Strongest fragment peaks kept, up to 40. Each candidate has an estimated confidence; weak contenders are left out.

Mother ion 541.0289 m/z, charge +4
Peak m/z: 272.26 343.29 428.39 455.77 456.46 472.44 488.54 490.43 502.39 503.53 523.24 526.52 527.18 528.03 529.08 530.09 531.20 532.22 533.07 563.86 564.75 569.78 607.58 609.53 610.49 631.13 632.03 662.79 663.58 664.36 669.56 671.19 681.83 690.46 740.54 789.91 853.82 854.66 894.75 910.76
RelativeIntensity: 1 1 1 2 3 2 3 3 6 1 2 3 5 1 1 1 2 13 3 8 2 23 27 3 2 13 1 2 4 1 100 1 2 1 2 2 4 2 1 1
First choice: GVDALQDNWLHVPIAYHGR
P(correct): 0.90
Theoretical neutral mass: 2160.0865 Da | Precursor error: +0.0 ppm | Explained intensity: 21% | Residues the ladder does not order: G1-D3, A4-L5, Q6-D7, N8-A15, Y16-R19
Assigned peaks: 569.78 (y14(3+)); 631.13 (y16(3+)); 532.22 (y4); 533.07 (y4 M+1); 488.54 (y12(3+))

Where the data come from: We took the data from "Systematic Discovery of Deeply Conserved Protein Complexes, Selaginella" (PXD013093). Sample species: Selaginella moellendorffii. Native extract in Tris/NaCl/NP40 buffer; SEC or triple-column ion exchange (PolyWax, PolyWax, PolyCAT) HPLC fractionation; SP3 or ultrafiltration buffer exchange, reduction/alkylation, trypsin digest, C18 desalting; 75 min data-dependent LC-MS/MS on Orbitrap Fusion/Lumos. The sample: run type: fraction series; material: green tissue; extract: native protein extract, size exclusion chromatography; fraction: SEC fraction 23. Protease used: trypsin. Recorded on Orbitrap Fusion Lumos. Fragments were measured at unit resolution, so match them within 0.5 m/z.